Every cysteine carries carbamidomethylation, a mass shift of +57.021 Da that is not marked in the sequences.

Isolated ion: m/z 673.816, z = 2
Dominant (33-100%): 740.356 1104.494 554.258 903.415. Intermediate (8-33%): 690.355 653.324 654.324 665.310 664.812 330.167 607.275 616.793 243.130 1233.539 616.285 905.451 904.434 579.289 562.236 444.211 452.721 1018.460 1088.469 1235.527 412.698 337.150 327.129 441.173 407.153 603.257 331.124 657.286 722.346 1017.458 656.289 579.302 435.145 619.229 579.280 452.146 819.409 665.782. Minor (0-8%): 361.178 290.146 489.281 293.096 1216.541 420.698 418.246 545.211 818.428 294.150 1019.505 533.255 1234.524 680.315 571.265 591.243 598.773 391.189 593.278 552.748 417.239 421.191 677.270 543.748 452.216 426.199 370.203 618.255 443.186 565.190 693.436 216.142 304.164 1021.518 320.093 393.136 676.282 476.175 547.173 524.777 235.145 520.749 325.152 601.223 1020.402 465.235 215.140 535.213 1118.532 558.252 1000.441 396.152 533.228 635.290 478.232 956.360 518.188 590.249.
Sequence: IESNYSVYTDR (confidence 0.99)
Modifications: none; Elemental formula: C58H87N15O22; Calculated mass: 1345.6150 Da; Bonds covered: 9 of 10; Protein's organism: Acetivibrio thermocellus; Measured neutral mass: 1345.617 Da; Order not fixed by the main ion series: D10-R11
Annotated peaks:
215.14 → a2
243.13 → b2
290.15 → y2
330.17 → b3
331.12 → int. ESN
391.19 → y3
426.20 → b4-H2O
444.21 → b4
452.22 → y7^2+
543.75 → y9-H2O^2+
552.75 → y9^2+
554.26 → y4
579.28 → a5
590.25 → b5-NH3
607.28 → b5
653.32 → y5
664.81 → parent-H2O^2+
665.31 → parent-NH3^2+
676.28 → b6-H2O
677.27 → b6-NH3
722.35 → y6-H2O
740.36 → y6
903.42 → y7
1000.44 → y8-NH3
1017.46 → y8
1018.46 → y8 isotope
1104.49 → y9
1233.54 → y10

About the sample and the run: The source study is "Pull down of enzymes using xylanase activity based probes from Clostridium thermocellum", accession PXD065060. Sample origin: Acetivibrio thermocellus DSM 2360. Conditions of this sample: strain: DSM 2360; material: secretome; medium: MTC medium with cellobiose. Protease for the digest: trypsin. The data come from timsTOF HT.